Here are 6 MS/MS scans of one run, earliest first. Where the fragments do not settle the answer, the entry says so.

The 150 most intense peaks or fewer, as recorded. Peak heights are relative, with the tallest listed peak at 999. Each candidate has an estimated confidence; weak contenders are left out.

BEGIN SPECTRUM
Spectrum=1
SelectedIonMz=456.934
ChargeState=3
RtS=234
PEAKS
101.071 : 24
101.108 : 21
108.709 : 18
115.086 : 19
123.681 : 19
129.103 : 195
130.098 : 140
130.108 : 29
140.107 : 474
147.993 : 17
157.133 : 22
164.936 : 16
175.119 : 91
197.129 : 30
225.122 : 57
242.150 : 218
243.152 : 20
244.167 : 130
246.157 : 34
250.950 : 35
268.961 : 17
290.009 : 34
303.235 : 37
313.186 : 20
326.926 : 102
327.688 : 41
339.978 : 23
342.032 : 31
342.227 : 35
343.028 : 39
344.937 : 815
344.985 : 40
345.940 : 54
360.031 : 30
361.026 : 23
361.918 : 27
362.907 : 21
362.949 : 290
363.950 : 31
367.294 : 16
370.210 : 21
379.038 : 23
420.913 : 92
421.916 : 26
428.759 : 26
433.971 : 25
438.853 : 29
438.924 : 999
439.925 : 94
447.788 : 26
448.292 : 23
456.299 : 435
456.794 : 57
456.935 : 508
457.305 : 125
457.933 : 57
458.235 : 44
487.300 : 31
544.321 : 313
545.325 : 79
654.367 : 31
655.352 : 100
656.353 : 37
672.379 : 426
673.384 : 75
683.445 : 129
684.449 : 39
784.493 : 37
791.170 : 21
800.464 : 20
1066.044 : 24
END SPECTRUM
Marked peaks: none made
Leading candidate: unidentified

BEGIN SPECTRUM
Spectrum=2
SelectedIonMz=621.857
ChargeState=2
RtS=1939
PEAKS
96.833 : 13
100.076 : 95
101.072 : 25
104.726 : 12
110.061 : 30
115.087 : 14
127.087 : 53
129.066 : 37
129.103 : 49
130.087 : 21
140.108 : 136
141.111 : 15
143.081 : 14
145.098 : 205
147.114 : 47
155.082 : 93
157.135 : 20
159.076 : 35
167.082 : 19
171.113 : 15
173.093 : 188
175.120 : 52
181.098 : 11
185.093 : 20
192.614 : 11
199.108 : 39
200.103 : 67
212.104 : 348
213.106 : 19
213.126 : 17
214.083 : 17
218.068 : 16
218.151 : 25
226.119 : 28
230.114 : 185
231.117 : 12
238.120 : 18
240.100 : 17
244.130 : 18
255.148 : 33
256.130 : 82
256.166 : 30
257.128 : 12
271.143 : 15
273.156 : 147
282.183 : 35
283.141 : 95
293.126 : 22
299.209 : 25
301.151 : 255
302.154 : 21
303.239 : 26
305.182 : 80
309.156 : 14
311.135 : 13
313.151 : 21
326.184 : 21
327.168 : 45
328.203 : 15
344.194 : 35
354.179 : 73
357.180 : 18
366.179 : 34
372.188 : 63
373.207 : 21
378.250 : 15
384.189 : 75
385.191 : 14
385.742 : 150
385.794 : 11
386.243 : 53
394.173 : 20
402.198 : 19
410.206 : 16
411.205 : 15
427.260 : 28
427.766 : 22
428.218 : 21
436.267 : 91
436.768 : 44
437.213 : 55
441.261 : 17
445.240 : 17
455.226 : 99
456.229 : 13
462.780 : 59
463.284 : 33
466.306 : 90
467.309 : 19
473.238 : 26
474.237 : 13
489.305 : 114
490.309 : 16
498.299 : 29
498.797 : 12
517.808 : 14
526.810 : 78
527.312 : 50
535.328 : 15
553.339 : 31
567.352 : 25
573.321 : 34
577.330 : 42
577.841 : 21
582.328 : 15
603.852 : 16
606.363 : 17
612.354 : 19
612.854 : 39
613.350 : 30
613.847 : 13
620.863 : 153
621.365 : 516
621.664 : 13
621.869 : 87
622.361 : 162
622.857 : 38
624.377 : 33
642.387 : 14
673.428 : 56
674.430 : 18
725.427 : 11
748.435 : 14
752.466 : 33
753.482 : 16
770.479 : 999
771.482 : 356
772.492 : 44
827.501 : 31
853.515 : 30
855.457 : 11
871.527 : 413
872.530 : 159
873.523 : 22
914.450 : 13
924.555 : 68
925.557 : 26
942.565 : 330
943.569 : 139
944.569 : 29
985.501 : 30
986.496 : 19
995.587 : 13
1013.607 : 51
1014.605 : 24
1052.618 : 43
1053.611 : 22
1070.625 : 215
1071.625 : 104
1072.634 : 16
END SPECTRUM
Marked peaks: none made
Leading candidate: unassigned

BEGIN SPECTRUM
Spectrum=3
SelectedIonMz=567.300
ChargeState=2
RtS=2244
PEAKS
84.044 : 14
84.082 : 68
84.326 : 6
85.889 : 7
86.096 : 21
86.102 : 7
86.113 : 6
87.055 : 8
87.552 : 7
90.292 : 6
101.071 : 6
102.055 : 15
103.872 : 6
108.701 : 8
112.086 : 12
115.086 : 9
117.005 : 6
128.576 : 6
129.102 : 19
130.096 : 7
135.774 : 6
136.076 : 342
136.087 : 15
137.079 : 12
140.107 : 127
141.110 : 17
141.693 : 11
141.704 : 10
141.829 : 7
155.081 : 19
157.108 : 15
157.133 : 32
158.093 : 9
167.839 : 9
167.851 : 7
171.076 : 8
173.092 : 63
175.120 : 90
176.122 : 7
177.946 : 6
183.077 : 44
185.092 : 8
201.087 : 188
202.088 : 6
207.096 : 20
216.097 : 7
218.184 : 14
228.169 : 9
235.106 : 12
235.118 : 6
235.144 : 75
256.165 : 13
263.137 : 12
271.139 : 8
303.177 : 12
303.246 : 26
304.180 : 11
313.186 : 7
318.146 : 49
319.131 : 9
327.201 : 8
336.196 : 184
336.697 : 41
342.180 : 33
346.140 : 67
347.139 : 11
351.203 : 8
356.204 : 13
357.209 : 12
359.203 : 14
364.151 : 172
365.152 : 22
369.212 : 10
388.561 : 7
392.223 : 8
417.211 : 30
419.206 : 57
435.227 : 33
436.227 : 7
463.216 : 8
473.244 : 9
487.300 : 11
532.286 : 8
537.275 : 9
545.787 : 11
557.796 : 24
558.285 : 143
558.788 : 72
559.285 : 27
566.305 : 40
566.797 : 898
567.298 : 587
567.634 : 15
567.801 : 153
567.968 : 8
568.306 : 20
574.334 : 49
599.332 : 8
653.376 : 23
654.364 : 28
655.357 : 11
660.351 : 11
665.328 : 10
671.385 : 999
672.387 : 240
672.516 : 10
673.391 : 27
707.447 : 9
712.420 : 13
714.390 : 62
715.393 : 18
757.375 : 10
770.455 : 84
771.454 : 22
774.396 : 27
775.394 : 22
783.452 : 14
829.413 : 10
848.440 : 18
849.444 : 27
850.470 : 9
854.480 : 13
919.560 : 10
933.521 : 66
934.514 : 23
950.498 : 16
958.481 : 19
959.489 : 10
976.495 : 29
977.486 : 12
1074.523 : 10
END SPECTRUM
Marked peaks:
84.044 → imm E-18
86.096 → imm L/I
101.071 → imm Q
102.055 → imm E
112.086 → imm R-17
157.108 → y1-18
158.093 → y1-17
175.120 → y1
176.122 → y1 13C
185.092 → PS internal
235.106 → b2
313.186 → QAL internal
336.196 → y6^2
336.697 → y6^2 13C
342.180 → y3-17
346.140 → b3-18
359.203 → y3
364.151 → b3
365.152 → b3 13C
369.212 → ALPS internal
435.227 → a4
436.227 → a4 13C
463.216 → b4
567.298 → p^2
567.801 → p^2 13C
568.306 → p^2 13C2
653.376 → y6-18
654.364 → y6-17
671.385 → y6
672.387 → y6 13C
673.391 → y6 13C2
757.375 → b7-18
770.455 → y7
771.454 → y7 13C
Leading candidate: FSEVQALPSR
How sure: possible
Could also be: RFDLQNPSR isolated at M+1 (unlikely)

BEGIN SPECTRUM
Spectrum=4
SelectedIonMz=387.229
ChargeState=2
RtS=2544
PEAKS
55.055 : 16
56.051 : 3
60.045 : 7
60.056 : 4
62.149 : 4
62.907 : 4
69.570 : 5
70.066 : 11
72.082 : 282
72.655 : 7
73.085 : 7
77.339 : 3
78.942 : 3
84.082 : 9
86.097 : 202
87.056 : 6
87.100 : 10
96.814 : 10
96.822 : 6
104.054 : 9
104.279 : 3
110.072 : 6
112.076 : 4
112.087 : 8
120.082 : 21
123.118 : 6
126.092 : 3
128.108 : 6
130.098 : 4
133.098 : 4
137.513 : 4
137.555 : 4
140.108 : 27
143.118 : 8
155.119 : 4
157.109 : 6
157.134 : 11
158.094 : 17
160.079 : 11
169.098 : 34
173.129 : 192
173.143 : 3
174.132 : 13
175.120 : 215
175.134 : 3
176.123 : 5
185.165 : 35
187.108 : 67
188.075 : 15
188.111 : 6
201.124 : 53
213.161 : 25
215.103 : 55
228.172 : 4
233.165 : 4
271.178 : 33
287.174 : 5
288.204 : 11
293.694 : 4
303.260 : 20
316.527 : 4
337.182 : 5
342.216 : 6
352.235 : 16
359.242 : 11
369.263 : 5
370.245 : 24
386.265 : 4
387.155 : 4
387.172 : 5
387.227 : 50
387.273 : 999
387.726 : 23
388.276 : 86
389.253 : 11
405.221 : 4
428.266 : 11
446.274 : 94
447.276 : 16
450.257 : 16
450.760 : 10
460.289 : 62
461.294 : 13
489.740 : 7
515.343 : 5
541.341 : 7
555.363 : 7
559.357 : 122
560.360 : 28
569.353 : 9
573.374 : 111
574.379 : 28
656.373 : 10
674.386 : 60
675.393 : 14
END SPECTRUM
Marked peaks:
72.082 → imm V
73.085 → imm V 13C
86.097 → imm L/I
87.100 → imm L/I 13C
112.087 → imm R-17
157.109 → y1-18
158.094 → y1-17
175.120 → y1
176.123 → y1 13C
187.108 → a2
188.111 → a2 13C
215.103 → b2
271.178 → y2-17
288.204 → y2
389.253 → y3
428.266 → y4-18
446.274 → y4
447.276 → y4 13C
559.357 → y5
560.360 → y5 13C
656.373 → y6-18
674.386 → y6
675.393 → y6 13C
Leading candidate: VDLGTLR
How sure: confident
Modifications: none | Share of listed intensity explained: 37% | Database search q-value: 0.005 | Stretches of unproven order: none

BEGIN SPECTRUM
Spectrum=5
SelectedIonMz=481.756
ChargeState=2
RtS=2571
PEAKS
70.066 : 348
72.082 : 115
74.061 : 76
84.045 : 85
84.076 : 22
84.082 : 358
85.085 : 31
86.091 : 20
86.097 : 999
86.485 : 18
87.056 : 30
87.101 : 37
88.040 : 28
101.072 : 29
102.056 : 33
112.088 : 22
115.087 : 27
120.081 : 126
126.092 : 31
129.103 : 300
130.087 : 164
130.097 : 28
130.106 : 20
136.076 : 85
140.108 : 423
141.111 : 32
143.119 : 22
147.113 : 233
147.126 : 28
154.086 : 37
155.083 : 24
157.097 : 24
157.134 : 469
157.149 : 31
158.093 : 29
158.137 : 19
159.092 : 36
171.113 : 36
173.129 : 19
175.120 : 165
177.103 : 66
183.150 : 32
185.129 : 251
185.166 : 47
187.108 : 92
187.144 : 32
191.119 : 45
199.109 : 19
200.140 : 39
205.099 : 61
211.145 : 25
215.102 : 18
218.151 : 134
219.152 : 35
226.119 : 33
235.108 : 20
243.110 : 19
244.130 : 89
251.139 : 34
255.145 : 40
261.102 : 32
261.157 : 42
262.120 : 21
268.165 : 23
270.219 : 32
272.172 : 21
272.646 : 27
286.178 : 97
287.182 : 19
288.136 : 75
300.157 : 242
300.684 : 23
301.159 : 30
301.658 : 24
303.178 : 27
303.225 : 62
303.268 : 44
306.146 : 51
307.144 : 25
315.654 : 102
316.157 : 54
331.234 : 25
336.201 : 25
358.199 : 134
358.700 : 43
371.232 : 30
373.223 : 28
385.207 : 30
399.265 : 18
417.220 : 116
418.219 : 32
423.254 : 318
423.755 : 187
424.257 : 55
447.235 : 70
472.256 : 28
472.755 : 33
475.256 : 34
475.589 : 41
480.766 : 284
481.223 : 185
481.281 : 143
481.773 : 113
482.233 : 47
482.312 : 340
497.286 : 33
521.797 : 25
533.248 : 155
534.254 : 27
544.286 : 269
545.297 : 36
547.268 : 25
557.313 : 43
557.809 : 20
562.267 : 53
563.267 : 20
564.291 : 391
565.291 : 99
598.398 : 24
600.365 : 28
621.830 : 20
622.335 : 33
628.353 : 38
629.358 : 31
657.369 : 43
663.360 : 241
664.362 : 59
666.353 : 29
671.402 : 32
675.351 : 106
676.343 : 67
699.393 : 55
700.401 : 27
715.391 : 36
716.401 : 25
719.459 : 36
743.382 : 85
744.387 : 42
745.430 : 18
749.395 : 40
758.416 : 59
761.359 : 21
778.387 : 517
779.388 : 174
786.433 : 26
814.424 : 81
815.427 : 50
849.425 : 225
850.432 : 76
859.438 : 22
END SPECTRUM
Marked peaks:
72.082 → imm V
84.045 → imm Q-17
86.097 → imm L/I
87.056 → imm N
87.101 → imm L/I 13C
88.040 → imm D
101.072 → imm Q
112.088 → imm R-17
120.081 → imm F
157.134 → a2
158.093 → y1-17
158.137 → a2 13C
175.120 → y1
185.129 → b2
300.157 → b3
301.159 → b3 13C
303.178 → y2
417.220 → y3
472.755 → p-18^2
547.268 → y4-17
564.291 → y4
565.291 → y4 13C
663.360 → y5
664.362 → y5 13C
761.359 → y6-17
778.387 → y6
779.388 → y6 13C
849.425 → y7
850.432 → y7 13C
Leading candidate: LADVFNQR
How sure: confident
Modifications: none | Share of listed intensity explained: 37% | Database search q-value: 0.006 | Stretches of unproven order: none

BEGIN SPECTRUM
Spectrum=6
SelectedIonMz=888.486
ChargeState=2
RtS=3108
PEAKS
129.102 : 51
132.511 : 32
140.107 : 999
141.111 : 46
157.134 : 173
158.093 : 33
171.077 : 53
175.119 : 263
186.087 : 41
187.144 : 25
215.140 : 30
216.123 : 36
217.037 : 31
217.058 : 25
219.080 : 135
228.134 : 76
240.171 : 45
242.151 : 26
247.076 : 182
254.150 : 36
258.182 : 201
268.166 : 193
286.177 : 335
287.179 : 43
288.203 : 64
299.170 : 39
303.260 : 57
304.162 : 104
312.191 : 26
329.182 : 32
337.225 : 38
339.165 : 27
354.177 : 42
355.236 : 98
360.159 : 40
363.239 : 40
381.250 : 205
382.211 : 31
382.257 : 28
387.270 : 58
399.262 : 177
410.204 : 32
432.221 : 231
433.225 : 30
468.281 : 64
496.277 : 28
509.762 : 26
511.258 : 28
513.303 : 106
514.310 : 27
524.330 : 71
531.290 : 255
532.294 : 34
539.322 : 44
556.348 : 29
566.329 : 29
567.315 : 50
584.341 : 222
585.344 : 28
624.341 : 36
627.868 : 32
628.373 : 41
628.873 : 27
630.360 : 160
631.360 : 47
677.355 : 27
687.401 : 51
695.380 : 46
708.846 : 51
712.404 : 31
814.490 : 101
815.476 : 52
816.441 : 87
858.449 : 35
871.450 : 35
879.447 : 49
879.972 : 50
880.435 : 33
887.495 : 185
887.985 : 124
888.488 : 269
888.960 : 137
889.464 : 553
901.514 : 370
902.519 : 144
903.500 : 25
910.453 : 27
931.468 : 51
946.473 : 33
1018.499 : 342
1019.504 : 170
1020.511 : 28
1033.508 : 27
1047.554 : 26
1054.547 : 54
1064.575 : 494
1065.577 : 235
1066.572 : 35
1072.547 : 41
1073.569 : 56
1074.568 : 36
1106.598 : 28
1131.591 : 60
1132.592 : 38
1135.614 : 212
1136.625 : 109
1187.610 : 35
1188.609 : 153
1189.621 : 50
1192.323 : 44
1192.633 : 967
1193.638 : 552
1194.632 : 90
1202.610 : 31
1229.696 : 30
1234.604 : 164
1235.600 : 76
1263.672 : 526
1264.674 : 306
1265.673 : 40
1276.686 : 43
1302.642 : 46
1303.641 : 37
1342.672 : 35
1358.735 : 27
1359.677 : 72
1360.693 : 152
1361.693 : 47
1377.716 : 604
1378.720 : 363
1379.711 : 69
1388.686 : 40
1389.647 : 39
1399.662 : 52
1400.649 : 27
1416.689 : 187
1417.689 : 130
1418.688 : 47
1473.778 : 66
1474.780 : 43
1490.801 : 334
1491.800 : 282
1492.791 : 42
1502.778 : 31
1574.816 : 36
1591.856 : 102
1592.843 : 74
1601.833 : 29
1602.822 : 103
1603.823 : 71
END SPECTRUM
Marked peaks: none made
Leading candidate: unknown

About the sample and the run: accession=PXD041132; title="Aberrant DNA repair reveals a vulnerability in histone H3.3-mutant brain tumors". The sample material stems from Homo sapiens. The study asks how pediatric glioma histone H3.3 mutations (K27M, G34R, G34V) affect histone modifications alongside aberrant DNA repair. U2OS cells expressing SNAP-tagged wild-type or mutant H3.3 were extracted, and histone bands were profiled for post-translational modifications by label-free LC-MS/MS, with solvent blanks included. Experimental condition: strain: U2OS; material: cells (histone gel bands from total extract). Cleavage enzyme: trypsin. Instrument and fragmentation method: Q Exactive HF, HCD.